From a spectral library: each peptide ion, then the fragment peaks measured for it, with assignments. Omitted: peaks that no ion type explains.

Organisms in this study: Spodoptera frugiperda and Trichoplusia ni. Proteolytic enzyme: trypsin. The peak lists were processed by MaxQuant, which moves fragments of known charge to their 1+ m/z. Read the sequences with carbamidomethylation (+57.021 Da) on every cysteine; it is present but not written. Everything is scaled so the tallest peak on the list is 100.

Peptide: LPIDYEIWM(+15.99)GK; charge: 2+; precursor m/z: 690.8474
m/z 129.102, Int. 4.7 "y(1)-H2O"
m/z 130.087, Int. 5.6 "y(1)-NH3"
m/z 136.076, Int. 6.0 "immonium Y"
m/z 147.113, Int. 6.3 "y(1)"
m/z 183.150, Int. 74.6 "a(2)"
m/z 204.135, Int. 16.0 "y(2)"
m/z 211.144, Int. 54.9 "b(2)"
m/z 326.172, Int. 20.2 "internal PID"
m/z 351.170, Int. 20.4 "y(3)"
m/z 408.140, Int. 5.6 "internal DYE"
m/z 439.258, Int. 7.4 "b(4)"
m/z 473.254, Int. 8.5 "y(4)-CH4SO"
m/z 521.222, Int. 6.8 "internal IDYE"
m/z 537.251, Int. 31.1 "y(4)"
m/z 618.279, Int. 5.6 "internal PIDYE"
m/z 650.334, Int. 16.2 "y(5)"
m/z 682.339, Int. 6.1 "parent-NH3++"
m/z 715.383, Int. 6.3 "y(6)-CH4SO"
m/z 731.368, Int. 5.3 "b(6)"
m/z 779.379, Int. 15.4 "y(6)"
m/z 878.438, Int. 15.6 "y(7)-CH4SO"
m/z 942.444, Int. 24.1 "y(7)"
m/z 993.471, Int. 50.3 "y(8)-CH4SO"
m/z 1057.464, Int. 100.0 "y(8)"
m/z 1170.551, Int. 41.6 "y(9)"
m/z 1203.605, Int. 29.8 "y(10)-CH4SO"
m/z 1267.603, Int. 50.2 "y(10)"
Confidence: secure, 99%

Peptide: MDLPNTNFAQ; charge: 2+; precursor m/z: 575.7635
m/z 120.081, Int. 41.5 "immonium F"
m/z 130.050, Int. 62.7 "y(1)-NH3"
m/z 147.077, Int. 100.0 "y(1)"
m/z 184.107, Int. 2.8 "internal PN-CO"
m/z 200.103, Int. 3.4 "y(2)-H2O"
m/z 201.087, Int. 13.3 "y(2)-NH3"
m/z 212.104, Int. 16.3 "internal PN"
m/z 216.099, Int. 4.1 "internal NT"
m/z 218.114, Int. 37.0 "y(2)"
m/z 219.079, Int. 10.1 "a(2)"
m/z 234.124, Int. 3.0 "internal NF-CO"
m/z 247.075, Int. 48.8 "b(2)"
m/z 262.118, Int. 4.1 "internal NF"
m/z 295.140, Int. 9.1 "internal PNT-H2O"
m/z 313.149, Int. 19.7 "internal PNT"
m/z 360.160, Int. 9.0 "b(3)"
m/z 363.164, Int. 3.5 "internal TNF"
m/z 365.184, Int. 2.4 "y(3)"
m/z 427.194, Int. 21.4 "internal PNTN"
m/z 571.261, Int. 3.6 "b(5)"
m/z 645.300, Int. 7.6 "internal PNTNFA"
m/z 654.284, Int. 2.7 "b(6)-H2O"
m/z 768.337, Int. 3.0 "b(7)-H2O"
m/z 769.326, Int. 4.9 "b(7)-NH3"
m/z 774.349, Int. 9.4 "y(7)-NH3"
m/z 786.344, Int. 11.7 "b(7)"
m/z 791.367, Int. 14.8 "y(7)"
m/z 933.419, Int. 8.2 "b(8)"
Confidence: secure, 99%

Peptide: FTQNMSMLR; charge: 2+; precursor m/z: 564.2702
m/z 120.081, Int. 43.2 "immonium F"
m/z 175.119, Int. 12.5 "y(1)"
m/z 212.103, Int. 1.9 "internal TQ-H2O"
m/z 221.129, Int. 33.9 "a(2)"
m/z 230.115, Int. 8.1 "internal TQ"
m/z 231.113, Int. 9.3 "b(2)-H2O"
m/z 249.124, Int. 11.1 "b(2)"
m/z 288.203, Int. 10.0 "y(2)"
m/z 344.158, Int. 2.1 "internal TQN"
m/z 419.244, Int. 13.3 "y(3)"
m/z 506.276, Int. 48.0 "y(4)"
m/z 734.337, Int. 6.2 "y(6)-NH3"
m/z 751.360, Int. 100.0 "y(6)"
m/z 861.406, Int. 29.0 "y(7)-H2O"
m/z 862.394, Int. 33.5 "y(7)-NH3"
m/z 879.418, Int. 95.2 "y(7)"
m/z 963.436, Int. 6.2 "y(8)-NH3"
m/z 980.466, Int. 32.6 "y(8)"
Confidence: secure, 99%